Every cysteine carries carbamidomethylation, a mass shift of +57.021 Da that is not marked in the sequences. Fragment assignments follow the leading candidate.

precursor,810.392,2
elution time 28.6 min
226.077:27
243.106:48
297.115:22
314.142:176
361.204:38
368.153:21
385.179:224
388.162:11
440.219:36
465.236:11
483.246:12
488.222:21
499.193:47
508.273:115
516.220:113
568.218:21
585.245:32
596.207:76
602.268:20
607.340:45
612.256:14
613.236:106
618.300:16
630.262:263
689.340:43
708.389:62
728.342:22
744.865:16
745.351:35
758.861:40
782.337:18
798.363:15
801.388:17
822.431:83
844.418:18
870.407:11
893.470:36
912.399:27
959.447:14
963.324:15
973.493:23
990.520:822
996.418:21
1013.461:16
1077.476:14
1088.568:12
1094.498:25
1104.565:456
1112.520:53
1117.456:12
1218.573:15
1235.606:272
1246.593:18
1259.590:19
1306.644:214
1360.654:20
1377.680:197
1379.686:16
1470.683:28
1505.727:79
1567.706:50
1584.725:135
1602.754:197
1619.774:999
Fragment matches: 361.204 y3 | 508.273 y4 | 607.340 y5 | 708.389 y6 | 822.431 y7 | 893.470 y8 | 990.520 y9 | 1104.565 y10 | 1235.606 y11 | 618.300 y11++ | 1306.644 y12 | 1377.680 y13 | 689.340 y13++ | 1505.727 y14 | 243.106 b2 | 314.142 b3 | 385.179 b4 | 516.220 b5 | 630.262 b6 | 798.363 b8 | 912.399 b9 | 1013.461 b10 | 1112.520 b11 | 1259.590 b12 | 973.493 y9-NH3 | 1218.573 y11-NH3 | 1360.654 y13-NH3 | 744.865 y14-NH3++ | 226.077 b2-NH3 | 297.115 b3-NH3 | 368.153 b4-NH3 | 499.193 b5-NH3 | 612.256 b6-H2O | 613.236 b6-NH3 | 996.418 b10-NH3 | 1094.498 b11-H2O | 488.222 a5 | 602.268 a6 | 801.388 precursor-H2O++ | 1619.774 precursor | 388.162 int(AAMN)
Interpretation: NQAAMNPANTVFDVK (99%)
Chemical formula: C69H110N20O23S | Bond coverage: 12 of 14 | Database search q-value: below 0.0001 | Organism: Periconia digitata | Precursor neutral mass: 1618.769 Da | Order not fixed by the main ion series: D13-K15

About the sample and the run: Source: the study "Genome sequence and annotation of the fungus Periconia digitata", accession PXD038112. Material from Periconia digitata was analysed. Experimental condition: strain: Y3 (CNCM I-4278); material: mycelium. The enzyme used for digestion was trypsin. The measurements were made on timsTOF Pro.